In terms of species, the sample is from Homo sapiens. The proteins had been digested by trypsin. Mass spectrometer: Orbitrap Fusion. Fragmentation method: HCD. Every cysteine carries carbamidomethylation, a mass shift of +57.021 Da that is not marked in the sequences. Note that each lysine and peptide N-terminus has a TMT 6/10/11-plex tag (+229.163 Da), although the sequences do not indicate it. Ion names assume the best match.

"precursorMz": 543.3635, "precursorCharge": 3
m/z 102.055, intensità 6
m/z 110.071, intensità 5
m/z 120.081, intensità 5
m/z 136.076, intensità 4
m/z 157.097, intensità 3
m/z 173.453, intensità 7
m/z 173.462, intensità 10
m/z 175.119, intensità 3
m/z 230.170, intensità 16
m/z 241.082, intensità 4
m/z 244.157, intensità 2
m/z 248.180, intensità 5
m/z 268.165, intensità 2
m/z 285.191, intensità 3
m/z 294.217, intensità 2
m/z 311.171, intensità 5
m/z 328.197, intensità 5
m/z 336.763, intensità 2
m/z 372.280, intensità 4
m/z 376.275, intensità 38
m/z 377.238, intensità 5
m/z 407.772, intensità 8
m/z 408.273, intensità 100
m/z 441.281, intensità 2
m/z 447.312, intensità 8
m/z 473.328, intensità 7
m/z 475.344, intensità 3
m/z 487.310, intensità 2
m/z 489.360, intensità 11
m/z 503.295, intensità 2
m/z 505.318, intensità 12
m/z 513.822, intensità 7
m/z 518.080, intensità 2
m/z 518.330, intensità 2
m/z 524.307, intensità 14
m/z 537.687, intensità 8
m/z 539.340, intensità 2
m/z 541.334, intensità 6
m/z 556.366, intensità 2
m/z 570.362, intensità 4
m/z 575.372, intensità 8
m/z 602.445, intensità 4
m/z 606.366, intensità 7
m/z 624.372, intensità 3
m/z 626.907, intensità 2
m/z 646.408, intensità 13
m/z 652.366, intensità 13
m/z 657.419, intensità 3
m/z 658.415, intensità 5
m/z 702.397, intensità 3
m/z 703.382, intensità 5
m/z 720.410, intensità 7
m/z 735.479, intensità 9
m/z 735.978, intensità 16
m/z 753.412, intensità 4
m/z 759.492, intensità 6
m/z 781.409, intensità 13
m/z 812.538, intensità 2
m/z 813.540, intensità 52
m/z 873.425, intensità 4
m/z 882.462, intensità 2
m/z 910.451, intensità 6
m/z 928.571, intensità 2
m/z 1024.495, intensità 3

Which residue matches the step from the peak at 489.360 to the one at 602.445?
The peaks are 113.085 apart, matching leucine or isoleucine (L/I) with residue mass 113.084.

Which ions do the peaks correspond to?
tag ion at 230.170, b1++ at 294.217, y1 at 376.275, b3++ at 408.273, y2 at 489.360, b5++ at 513.822, parent-NH3+++ at 537.687, b6++ at 570.362, y3 at 602.445, b7++ at 626.907, y5 at 813.540, y6 at 928.571

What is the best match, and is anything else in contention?
KLDPNLLK
Posterior probability: 99%
Competing matches: none
Apparently also in the isolation window: FFQEENTEK, charge 3, m/z 543.96; its peaks: y2 at 505.318, b2 at 524.307, y3 at 606.366, b3 at 652.366, y4 at 720.410, b4 at 781.409, b5 at 910.451, b6 at 1024.495